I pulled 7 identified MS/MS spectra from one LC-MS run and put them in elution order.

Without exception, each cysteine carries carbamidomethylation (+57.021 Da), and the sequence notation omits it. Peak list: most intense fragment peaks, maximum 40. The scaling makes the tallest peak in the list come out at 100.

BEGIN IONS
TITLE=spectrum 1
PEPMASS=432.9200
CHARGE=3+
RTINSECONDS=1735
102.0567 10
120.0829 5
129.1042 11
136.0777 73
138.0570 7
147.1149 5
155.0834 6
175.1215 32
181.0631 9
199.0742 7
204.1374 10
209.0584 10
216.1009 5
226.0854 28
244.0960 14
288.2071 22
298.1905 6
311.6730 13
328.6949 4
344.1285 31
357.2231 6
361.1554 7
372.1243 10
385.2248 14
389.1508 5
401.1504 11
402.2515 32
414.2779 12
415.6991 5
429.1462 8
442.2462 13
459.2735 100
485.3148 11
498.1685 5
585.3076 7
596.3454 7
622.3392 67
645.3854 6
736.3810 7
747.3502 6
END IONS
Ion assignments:
147.1149 y1
204.1374 y2
414.2779 y4
485.3148 y5
585.3076 b6
442.2462 b9^2+
129.1042 y1-18
596.3454 y6-17
Best hit: VDKAGNVQAPIGK
P(correct): 90%
Elemental formula: C56H97N17O18 | Bonds covered: 5 of 12 | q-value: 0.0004
Probable second peptide in the scan: ENYGNIR (2+, m/z 433.22): y1 175.1215, b2 244.0960, y2 288.2071, y3 402.2515, y4 459.2735, y5 622.3392, y6 736.3810

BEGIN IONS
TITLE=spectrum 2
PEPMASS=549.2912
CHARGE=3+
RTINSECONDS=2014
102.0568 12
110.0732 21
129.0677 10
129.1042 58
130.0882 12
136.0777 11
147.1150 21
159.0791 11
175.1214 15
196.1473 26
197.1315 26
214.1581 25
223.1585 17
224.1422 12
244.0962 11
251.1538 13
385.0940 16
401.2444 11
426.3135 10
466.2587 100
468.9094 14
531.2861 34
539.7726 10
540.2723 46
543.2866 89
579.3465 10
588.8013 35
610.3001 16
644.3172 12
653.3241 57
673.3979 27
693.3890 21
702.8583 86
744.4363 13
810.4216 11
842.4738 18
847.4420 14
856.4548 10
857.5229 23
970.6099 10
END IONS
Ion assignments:
175.1214 y1
401.2444 y6^2+
531.2861 y8^2+
588.8013 y9^2+
653.3241 y10^2+
702.8583 y11^2+
468.9094 y11^3+
644.3172 y10-18^2+
224.1422 b2-18
214.1581 a2
543.2866 p-18^3+
102.0568 immonium E
Best hit: QIVEDMEKNEVRR
P(correct): 99%
Elemental formula: C67H116N22O24S | Bonds covered: 6 of 12 | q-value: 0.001
Probable second peptide in the scan: KLLAPGTTAVK (2+, m/z 549.86): y1 147.1150, b4 426.3135, y7 673.3979, y8 744.4363, y9 857.5229, y10 970.6099

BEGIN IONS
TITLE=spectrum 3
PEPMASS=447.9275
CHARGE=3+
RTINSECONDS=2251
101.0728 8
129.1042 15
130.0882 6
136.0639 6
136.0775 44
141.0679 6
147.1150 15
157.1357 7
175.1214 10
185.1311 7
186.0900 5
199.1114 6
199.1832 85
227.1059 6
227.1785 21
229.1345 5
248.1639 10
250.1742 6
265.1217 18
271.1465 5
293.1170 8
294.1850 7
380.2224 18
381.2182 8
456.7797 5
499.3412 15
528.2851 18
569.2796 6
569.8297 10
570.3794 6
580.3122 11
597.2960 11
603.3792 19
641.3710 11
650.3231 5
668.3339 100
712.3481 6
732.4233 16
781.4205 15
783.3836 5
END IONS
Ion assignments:
147.1150 y1
528.2851 b4
641.3710 b5
130.0882 y1-17
381.2182 b3-18
Best hit: RIEELAQQLNK
P(correct): 90%
Elemental formula: C57H100N18O19 | Bonds covered: 3 of 10 | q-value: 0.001

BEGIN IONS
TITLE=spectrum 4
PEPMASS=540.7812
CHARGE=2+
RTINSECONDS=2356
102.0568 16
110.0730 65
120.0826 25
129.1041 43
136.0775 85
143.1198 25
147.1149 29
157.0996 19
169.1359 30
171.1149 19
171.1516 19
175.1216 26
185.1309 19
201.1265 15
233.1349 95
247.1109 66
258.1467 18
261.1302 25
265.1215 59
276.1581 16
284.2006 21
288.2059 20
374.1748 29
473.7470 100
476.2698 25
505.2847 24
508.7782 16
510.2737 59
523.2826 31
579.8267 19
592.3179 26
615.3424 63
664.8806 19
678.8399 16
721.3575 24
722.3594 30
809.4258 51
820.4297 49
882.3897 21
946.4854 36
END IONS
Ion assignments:
147.1149 y1
505.2847 y4
592.3179 y5
721.3575 y6
820.4297 y7
261.1302 b2
129.1041 y1-18
233.1349 a2
508.7782 p-64^2+
102.0568 immonium E
120.0826 immonium F
Best hit: M(+15.99)IVESPNFK
P(correct): 99%
Elemental formula: C48H77N11O15S | Bonds covered: 5 of 8 | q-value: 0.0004

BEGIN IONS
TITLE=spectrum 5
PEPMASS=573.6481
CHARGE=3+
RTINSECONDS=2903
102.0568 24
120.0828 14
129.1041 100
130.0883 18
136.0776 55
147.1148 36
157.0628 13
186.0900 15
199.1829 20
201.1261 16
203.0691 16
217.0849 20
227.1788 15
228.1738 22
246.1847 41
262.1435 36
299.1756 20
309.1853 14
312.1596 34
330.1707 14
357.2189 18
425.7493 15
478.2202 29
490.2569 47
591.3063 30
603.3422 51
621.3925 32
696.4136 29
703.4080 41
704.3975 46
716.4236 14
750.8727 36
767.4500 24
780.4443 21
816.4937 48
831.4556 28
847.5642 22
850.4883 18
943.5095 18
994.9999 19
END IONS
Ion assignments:
147.1148 y1
262.1435 y2
478.2202 y4
591.3063 y5
704.3975 y6
696.4136 b6
767.4500 b7
129.1041 y1-18
130.0883 y1-17
850.4883 b8-18
425.7493 b8-18^2+
312.1596 internal-ITD-18
330.1707 internal-ITD
102.0568 immonium E
Best hit: RPVITEATM(+15.99)LITDDK
P(correct): 90%
Elemental formula: C73H127N19O26S | Bonds covered: 7 of 14 | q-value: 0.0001

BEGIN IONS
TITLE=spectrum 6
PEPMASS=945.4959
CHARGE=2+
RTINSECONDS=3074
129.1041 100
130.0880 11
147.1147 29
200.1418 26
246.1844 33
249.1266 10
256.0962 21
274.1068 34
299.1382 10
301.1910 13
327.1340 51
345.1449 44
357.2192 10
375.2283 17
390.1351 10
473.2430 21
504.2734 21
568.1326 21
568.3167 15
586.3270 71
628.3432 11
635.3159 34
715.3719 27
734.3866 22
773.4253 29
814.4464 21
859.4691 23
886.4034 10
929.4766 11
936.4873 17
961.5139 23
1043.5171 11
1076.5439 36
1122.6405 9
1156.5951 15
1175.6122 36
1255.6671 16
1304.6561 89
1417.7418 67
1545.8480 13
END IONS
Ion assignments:
147.1147 y1
246.1844 y2
375.2283 y3
504.2734 y4
635.3159 y5
734.3866 y6
961.5139 y8
1076.5439 y9
1175.6122 y10
1304.6561 y11
1417.7418 y12
1545.8480 y13
773.4253 y13^2+
859.4691 y15^2+
274.1068 b3
345.1449 b4
473.2430 b5
586.3270 b6
715.3719 b7
814.4464 b8
929.4766 b9
1043.5171 b10
1156.5951 b11
1255.6671 b12
628.3432 b12^2+
129.1041 y1-18
130.0880 y1-17
357.2192 y3-18
256.0962 b3-18
327.1340 b4-18
568.3167 b6-18
936.4873 p-18^2+
200.1418 internal-AK
301.1910 internal-TAK
390.1351 internal-MEE
Best hit: GDTAKIEVDNIVMEEVK
P(correct): 99%
Elemental formula: C80H136N20O30S | Bonds covered: 15 of 16 | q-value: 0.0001

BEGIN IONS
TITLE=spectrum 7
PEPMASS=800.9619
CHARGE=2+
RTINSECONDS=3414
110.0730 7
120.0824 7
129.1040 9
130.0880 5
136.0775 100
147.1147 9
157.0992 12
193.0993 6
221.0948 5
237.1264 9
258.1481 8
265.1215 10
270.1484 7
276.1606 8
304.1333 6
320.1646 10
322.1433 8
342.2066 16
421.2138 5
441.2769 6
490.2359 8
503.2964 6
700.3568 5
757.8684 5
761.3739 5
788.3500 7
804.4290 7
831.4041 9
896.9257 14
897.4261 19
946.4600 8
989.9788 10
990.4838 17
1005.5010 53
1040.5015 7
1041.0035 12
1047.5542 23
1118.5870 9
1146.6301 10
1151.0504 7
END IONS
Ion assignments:
804.4290 y8
1047.5542 y11
1146.6301 y12
342.2066 b3
700.3568 y7-17
Best hit: IDILVGSVSEATALGR
P(correct): 90%
Elemental formula: C69H121N19O24 | Bonds covered: 4 of 15 | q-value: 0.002

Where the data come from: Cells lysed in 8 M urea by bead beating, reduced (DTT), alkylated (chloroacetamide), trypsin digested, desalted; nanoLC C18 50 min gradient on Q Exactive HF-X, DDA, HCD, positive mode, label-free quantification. Experimental condition: material: bacterial cells; medium: meat simulation medium; time: exponential growth phase. Digestion was done with trypsin. The peptide ions were fragmented by HCD; the mass spectrometer was Q Exactive HF-X.